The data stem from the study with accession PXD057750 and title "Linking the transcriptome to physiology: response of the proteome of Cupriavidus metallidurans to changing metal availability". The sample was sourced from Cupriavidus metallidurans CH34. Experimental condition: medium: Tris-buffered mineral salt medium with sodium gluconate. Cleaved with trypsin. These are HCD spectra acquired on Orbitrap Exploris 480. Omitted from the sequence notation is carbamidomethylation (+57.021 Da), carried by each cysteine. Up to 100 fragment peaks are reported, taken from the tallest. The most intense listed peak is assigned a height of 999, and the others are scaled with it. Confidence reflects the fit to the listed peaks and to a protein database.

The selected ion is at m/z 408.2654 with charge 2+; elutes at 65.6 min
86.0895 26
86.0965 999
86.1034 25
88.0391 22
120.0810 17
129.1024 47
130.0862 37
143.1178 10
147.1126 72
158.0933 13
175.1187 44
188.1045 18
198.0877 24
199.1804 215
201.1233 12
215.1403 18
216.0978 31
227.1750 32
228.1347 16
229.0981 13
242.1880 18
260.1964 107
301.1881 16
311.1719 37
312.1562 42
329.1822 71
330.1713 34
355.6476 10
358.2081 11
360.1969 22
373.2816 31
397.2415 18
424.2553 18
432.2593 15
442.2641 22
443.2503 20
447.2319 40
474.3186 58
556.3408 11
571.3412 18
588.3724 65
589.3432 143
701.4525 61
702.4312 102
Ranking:
1. TLIDLLK: high, 85%
Formula: C38H70N8O11 | Calculated monoisotopic mass: 814.5164 Da | Precursor error: -0.2 ppm | Intensity explained: 61% | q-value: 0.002 | Protein match: Transcriptional regulator, LysR family (Rmet_4012, Q1LG46) | Residues: 149-155 | Organism: Cupriavidus metallidurans | Measured neutral mass: 814.516 Da | Residues whose order the peaks leave open: T1-L2, I3-D4
Peak assignments: 147.1126: y1 +K | 260.1964: y2 +L | 373.2816: y3 +L | 215.1403: b2 +TL | 443.2503: b4 +ID | 556.3408: b5 +L | 129.1024: y1-H2O | 130.0862: y1-NH3 | 242.1880: y2-H2O | 199.1804: LI-CO internal | 227.1750: LI internal | 86.0965: imm L/I | 88.0391: imm D